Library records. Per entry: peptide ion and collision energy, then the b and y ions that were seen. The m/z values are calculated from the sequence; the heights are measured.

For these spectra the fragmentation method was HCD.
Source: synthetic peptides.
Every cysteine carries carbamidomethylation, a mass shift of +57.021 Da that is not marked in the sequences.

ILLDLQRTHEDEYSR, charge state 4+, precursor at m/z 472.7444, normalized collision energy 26
<pre>
    227.175	9 = b2
    425.214	2 = y3
    478.564	10 = y11^3
    516.906	9 = y12^3
    554.257	3 = y4
    554.601	100 = y13^3
    592.295	55 = y14^3
    596.771	3 = y9^2
    660.800	6 = y10^2
    669.284	4 = y5
    717.342	12 = y11^2
    774.856	32 = y12^2
    798.326	5 = y6
    831.398	6 = y13^2
</pre>

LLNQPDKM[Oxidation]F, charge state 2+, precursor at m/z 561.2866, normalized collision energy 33
<pre>
    166.086	10 = y1
    227.175	36 = b2
    313.122	12 = y2
    327.152	3 = y5^2
    341.218	13 = b3
    441.217	16 = y3
    469.277	6 = b4
    556.244	5 = y4
    653.296	100 = y5
    781.355	3 = y6
    809.452	5 = b7
    895.398	20 = y7
    956.487	3 = b8
    1008.482	5 = y8
</pre>

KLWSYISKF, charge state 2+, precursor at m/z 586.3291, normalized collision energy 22
<pre>
    166.086	45 = y1
    242.186	28 = b2
    294.181	22 = y2
    381.213	32 = y3
    428.266	16 = b3
    494.297	6 = y4
    503.790	28 = b8^2
    515.298	6 = b4
    522.282	25 = y8^2
    657.361	10 = y5
    678.361	13 = b5
    744.393	30 = y6
    791.445	61 = b6
    878.477	81 = b7
    930.472	100 = y7
    1006.572	26 = b8
    1043.556	71 = y8
</pre>

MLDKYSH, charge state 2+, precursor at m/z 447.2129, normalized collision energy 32
<pre>
    156.077	79 = y1
    243.109	89 = y2
    245.132	18 = b2
    325.151	14 = y5^2
    381.693	28 = y6^2
    406.172	54 = y3
    534.267	27 = y4
    649.294	100 = y5
    762.378	47 = y6
</pre>

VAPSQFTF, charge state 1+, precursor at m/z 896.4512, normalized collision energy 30
<pre>
    166.086	3 = y1
    171.113	4 = b2
    267.134	13 = y2
    268.166	3 = b3
    355.198	4 = b4
    414.202	11 = y3
    483.256	11 = b5
    542.261	10 = y4
    629.293	4 = y5
    630.325	16 = b6
    726.346	100 = y6
    731.372	4 = b7
    797.383	9 = y7
</pre>

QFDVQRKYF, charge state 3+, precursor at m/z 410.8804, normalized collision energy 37
<pre>
    166.086	100 = y1
    307.176	3 = y4^2
    329.150	27 = y2
    371.206	24 = y5^2
    387.698	18 = b6^2
    420.740	42 = y6^2
    451.746	12 = b7^2
    457.245	12 = y3
    478.253	48 = y7^2
    533.277	30 = b8^2
    613.346	39 = y4
    741.404	94 = y5
    840.473	24 = y6
    955.500	24 = y7
</pre>

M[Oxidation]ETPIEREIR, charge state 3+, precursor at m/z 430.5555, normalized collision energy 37
<pre>
    175.119	40 = y1
    277.085	4 = b2
    287.177	26 = y4^2
    288.203	68 = y2
    351.698	22 = y5^2
    408.240	33 = y6^2
    417.246	12 = y3
    456.767	100 = y7^2
    507.291	23 = y8^2
    571.812	9 = y9^2
    702.389	2 = y5
</pre>

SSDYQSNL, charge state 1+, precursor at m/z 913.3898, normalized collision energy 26
<pre>
    290.098	100 = b3
    453.162	59 = b4
    461.235	43 = y4
    581.220	82 = b5
    668.252	46 = b6
</pre>

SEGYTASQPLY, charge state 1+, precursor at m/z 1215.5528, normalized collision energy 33
<pre>
    182.081	4 = y1
    217.082	17 = b2
    274.103	35 = b3
    295.165	31 = y2
    392.218	100 = y3
    437.167	16 = b4
    520.277	8 = y4
    538.214	22 = b5
    609.251	26 = b6
    696.284	9 = b7
    824.342	10 = b8
    1034.479	2 = b10
</pre>

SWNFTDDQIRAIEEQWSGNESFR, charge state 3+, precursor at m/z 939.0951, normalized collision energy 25
<pre>
    175.119	6 = y1
    274.119	100 = b2
    322.187	4 = y2
    388.162	38 = b3
    409.219	11 = y3
    491.723	4 = y8^2
    535.230	15 = b4
    538.262	6 = y4
    555.752	4 = y9^2
    632.291	4 = b10^2
    636.278	5 = b5
    652.305	6 = y5
    667.810	11 = b11^2
    684.794	2 = y11^2
    709.326	41 = y6
    724.352	5 = b12^2
    788.873	6 = b13^2
    796.358	80 = y7
    853.394	7 = b14^2
    854.906	25 = y14^2
    911.448	12 = y15^2
    917.424	14 = b15^2
    975.477	9 = y16^2
    982.438	53 = y8
    994.390	4 = b8
    1010.463	9 = b16^2
    1032.990	14 = y17^2
    1053.979	6 = b17^2
    1082.490	6 = b18^2
    1090.504	23 = y18^2
    1107.474	4 = b9
    1110.496	15 = y9
    1141.028	67 = y19^2
    1214.562	38 = y20^2
    1239.539	11 = y10
    1263.575	23 = b10
    1271.583	73 = y21^2
    1334.612	5 = b11
    1368.582	17 = y11
    1447.696	10 = b12
    1705.782	5 = b14
</pre>

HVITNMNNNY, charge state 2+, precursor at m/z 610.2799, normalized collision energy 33
<pre>
    182.081	34 = y1
    237.135	100 = b2
    296.124	16 = y2
    348.679	6 = b6^2
    350.219	60 = b3
    410.167	3 = y3
    451.266	21 = b4
    462.721	16 = b8^2
    519.743	4 = b9^2
    565.309	80 = b5
    696.350	67 = b6
    810.393	33 = b7
    924.436	19 = b8
    1038.479	7 = b9
</pre>

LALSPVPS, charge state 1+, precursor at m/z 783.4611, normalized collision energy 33
<pre>
    185.128	11 = b2
    203.103	100 = y2
    298.213	9 = b3
    302.171	2 = y3
    385.245	18 = b4
    399.224	14 = y4
    482.297	15 = b5
    486.256	4 = y5
    581.366	15 = b6
</pre>